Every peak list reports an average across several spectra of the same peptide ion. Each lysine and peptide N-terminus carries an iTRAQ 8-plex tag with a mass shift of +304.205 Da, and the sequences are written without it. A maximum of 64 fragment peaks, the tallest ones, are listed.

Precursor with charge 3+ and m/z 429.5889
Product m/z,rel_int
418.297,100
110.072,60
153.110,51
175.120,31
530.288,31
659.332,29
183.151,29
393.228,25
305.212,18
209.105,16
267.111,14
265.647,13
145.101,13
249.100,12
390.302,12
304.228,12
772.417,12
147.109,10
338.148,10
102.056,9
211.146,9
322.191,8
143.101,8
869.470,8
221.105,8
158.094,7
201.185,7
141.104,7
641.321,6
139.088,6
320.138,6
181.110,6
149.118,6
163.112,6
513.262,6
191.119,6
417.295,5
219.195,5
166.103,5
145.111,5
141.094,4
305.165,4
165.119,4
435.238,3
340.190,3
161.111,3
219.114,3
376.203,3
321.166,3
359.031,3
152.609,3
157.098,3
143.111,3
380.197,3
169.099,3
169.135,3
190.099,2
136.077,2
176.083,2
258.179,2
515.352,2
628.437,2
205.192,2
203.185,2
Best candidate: LPIEHAFR [0.99]
Formula: C53[13C]7H95N16[15N]O14
Calculated mass: 1285.7450 Da
Intensity explained: 72%
From protein: Fructoselysine 3-epimerase (frlC, P45541)
Residues whose order the peaks leave open: none
Peak assignments:
- y1, 175.120
- y2, 322.191
- y3, 393.228
- y4, 530.288
- y4(2+), 265.647
- y5, 659.332
- y6, 772.417
- y7, 869.470
- y7(2+), 435.238
- b1, 418.297
- b2, 515.352
- b3, 628.437
- y1-NH3, 158.094
- y2-NH3, 305.165
- y3-NH3, 376.203
- y4-NH3, 513.262
- y5-H2O, 641.321
- y5-H2O(2+), 321.166
- a1, 390.302
- int. HA-CO, 181.110
- int. PI-CO, 183.151
- int. AF-CO, 191.119
- int. HA, 209.105
- int. PI, 211.146
- int. AF, 219.114
- int. EH-H2O, 249.100
- int. EH, 267.111
- int. EHA-H2O, 320.138
- int. EHA, 338.148
- int. PIE, 340.190
- int. IEH, 380.197
- imm E, 102.056
- imm H, 110.072
- intact tag, 305.212

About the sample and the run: The sample was obtained from Escherichia coli. Acquired with HCD fragmentation.